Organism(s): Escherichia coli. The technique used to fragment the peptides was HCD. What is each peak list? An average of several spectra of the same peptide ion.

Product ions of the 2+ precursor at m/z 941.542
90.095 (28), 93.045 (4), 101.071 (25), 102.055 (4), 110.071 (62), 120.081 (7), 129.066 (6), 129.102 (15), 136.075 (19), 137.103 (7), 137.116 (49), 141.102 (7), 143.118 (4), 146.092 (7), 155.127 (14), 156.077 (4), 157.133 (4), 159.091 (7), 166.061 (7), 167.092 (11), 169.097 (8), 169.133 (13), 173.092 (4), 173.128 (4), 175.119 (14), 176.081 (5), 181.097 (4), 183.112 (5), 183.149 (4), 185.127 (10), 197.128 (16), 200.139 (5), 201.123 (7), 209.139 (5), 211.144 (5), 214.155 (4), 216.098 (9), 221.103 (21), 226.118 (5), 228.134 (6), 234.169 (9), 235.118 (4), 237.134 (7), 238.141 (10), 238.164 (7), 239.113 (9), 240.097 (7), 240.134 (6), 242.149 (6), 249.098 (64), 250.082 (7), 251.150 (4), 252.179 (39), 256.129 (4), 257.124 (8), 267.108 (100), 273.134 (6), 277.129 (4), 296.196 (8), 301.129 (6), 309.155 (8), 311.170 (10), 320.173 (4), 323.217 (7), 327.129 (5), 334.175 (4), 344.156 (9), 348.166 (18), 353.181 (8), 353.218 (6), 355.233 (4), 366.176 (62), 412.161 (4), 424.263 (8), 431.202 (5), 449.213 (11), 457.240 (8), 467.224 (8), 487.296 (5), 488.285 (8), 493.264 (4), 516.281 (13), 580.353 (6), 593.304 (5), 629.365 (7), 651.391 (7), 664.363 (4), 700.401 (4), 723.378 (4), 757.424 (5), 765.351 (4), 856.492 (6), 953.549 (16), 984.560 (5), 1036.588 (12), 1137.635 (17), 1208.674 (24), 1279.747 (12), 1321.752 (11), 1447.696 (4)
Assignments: 155.127 y1; 252.179 y2; 323.217 y3; 424.263 y4; 580.353 y6; 651.391 y7; 984.560 y10; 1279.747 y13; 267.108 b2; 366.176 b3; 467.224 b4; 137.116 y1-H2O; 234.169 y2-H2O; 249.098 b2-H2O; 348.166 b3-H2O; 449.213 b4-H2O; 102.055 a1; 239.113 a2; 101.071 internal AG-CO; 129.066 internal AG; 141.102 internal AP-CO; 157.133 internal IA-CO; 169.097 internal AP; 169.133 internal PV-CO; 173.092 internal TA; 173.128 internal VT-CO; 183.112 internal VT-H2O; 185.127 internal IA; 197.128 internal PV; 201.123 internal VT; 209.139 internal HV-CO; 228.134 internal AGV; 237.134 internal HV; 238.164 internal TK(+8); 242.149 internal IAG; 296.196 internal PVV; 334.175 internal GYI; 353.218 internal PVVG; 516.281 internal PVVGY; 629.365 internal PVVGYI; 110.071 imm(H); 136.075 imm(Y)
Call: EHVTK(+8)PVVGYIAGVTAPK(+8) (almost certain)
Mods: a heavy SILAC label on K5 and a heavy SILAC label on K18
Molecular formula: C74[13C]12H140N18[15N]4O24
Theoretical neutral mass: 1881.0695 Da
Protein: Succinate--CoA ligase [ADP-forming] subunit alpha (sucD, P0AGE9)
Taxon: Escherichia coli
Residues the ladder does not order: E1-H2, P6-V8, G9-I11, G13-V14